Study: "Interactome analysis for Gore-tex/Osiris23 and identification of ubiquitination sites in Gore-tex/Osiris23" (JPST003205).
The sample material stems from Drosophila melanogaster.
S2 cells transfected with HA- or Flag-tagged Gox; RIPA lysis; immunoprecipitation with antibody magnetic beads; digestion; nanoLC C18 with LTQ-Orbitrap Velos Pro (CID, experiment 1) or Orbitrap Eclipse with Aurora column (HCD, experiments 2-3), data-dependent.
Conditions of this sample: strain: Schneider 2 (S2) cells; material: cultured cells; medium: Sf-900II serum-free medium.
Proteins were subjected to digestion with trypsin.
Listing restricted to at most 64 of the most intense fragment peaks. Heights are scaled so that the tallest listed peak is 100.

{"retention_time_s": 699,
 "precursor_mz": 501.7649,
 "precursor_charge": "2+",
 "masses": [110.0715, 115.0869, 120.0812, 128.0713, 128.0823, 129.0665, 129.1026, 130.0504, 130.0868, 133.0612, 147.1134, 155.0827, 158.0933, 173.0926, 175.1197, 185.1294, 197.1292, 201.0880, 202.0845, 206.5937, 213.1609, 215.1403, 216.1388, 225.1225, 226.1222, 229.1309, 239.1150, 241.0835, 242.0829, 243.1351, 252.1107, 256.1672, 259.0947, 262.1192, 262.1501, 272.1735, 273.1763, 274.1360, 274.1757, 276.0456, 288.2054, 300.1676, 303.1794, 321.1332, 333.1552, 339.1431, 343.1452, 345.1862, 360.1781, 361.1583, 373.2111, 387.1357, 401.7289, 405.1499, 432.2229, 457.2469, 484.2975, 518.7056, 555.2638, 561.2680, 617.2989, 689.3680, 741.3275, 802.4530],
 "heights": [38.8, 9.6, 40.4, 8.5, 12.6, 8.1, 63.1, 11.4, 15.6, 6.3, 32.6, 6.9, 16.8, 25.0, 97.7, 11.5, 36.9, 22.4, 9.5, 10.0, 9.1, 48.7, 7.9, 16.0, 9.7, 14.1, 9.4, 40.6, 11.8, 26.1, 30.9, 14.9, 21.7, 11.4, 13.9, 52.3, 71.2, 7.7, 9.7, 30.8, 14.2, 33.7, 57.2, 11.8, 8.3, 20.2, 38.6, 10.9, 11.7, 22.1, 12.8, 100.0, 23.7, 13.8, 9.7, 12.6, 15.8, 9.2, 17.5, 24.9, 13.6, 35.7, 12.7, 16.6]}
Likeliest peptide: AEIKEEQR, probability 99%
PTMs: none | Calculated monoisotopic mass: 1001.5142 Da | Share of listed intensity explained: 24% | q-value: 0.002
Interpreted peaks: 175.12: y1 | 303.18: y2 | 689.37: y5 | 173.09: a2 | 561.27: y4 | 401.73: y6^2 | 201.09: b2 | 158.09: y1-NH3 | 802.45: y6 | 457.25: y7-H2O^2 | 345.19: y5^2 | 432.22: y3